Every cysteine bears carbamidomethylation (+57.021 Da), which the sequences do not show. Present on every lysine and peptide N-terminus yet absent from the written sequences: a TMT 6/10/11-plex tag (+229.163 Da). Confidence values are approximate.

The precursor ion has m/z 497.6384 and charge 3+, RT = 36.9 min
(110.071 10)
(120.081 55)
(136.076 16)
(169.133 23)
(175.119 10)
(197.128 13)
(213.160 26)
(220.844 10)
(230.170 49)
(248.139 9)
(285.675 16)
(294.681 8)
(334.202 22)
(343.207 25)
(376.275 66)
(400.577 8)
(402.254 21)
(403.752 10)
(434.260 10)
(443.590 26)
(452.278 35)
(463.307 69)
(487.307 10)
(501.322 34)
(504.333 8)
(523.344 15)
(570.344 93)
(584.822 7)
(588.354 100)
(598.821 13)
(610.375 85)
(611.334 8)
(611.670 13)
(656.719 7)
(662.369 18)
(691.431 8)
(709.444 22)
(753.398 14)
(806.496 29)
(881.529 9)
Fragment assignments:
* 588.354 = b(4)
* 570.344 = b(4)-18
* 610.375 = y(3)
* 463.307 = y(2)
* 376.275 = y(1)
* 120.081 = immonium F
* 230.170 = whole tag
* 452.278 = y(6)^2+
* 501.322 = b(3)
* 806.496 = y(5)
* 169.133 = int PV-28
* 709.444 = y(4)
* 402.254 = b(2)
* 197.128 = int PV
* 403.752 = y(5)^2+
* 881.529 = b(7)
* 691.431 = y(4)-18
What it could be:
1) TAVSPPVFSK 0.99
Modifications: only the fixed ones
Theoretical neutral mass: 1489.8910 Da
Mass error: +1.6 ppm
Explained intensity: 70%
Backbone bonds with an ion: 8 of 9
Observed mass: 1489.893 Da
Stretches of unproven order: T1-A2

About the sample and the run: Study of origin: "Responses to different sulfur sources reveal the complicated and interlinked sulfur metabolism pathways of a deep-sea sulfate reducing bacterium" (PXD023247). This one is from Oceanidesulfovibrio marinus. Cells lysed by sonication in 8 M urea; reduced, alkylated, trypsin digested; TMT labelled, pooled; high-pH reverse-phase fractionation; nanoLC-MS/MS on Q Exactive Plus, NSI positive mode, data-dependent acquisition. Sample details: run type: fraction series; strain: CS1; material: cells. Proteins were subjected to digestion with trypsin. The peptide ions were fragmented by HCD; the mass spectrometer was Q Exactive Plus.